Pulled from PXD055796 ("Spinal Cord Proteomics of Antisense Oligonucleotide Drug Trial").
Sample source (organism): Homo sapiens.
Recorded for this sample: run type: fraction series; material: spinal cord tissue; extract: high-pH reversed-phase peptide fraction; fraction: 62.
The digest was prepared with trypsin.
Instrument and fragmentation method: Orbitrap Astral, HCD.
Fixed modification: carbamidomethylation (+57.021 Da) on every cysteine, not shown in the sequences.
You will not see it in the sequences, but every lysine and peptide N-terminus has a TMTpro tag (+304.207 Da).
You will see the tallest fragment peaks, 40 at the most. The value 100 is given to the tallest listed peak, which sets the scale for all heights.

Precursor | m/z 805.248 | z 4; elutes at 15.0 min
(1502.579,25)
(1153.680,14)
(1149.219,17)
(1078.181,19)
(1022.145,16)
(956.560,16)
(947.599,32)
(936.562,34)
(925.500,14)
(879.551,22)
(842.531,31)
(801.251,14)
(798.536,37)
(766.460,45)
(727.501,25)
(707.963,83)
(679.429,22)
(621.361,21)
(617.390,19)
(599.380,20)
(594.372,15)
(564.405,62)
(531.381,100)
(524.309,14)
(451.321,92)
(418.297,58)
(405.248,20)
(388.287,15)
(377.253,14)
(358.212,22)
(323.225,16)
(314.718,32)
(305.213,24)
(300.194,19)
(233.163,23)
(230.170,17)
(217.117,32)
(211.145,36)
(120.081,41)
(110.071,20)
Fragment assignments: 120.081: imm(F) | 211.145: internal-LP | 305.213: cleaved tag | 358.212: internal-PIF | 418.297: b1 | 451.321: y1 | 524.309: y7-NH3++ | 531.381: b2 | 564.405: y2 | 599.380: internal-PSK-H2O | 617.390: internal-PSK | 679.429: y3 | 707.963: b8++ | 727.501: b4 | 766.460: y4 | 798.536: b5 | 842.531: b11++ | 879.551: y5 | 936.562: y6 | 947.599: b13++ | 1153.680: y16-NH3++
Proposed peptide: LLPVAPSKPTAPIFLQGLSDLK
Estimated confidence: very high, 99%
Next best: none found
Modified residues: only the fixed ones
Theoretical neutral mass: 3216.9671 Da
Intensity explained: 70%
Source protein: Myosin light chain kinase, smooth muscle (MYLK, Q15746)
Species: Homo sapiens
Observed mass: 3216.963 Da
Cleavage: one end was not made by the enzyme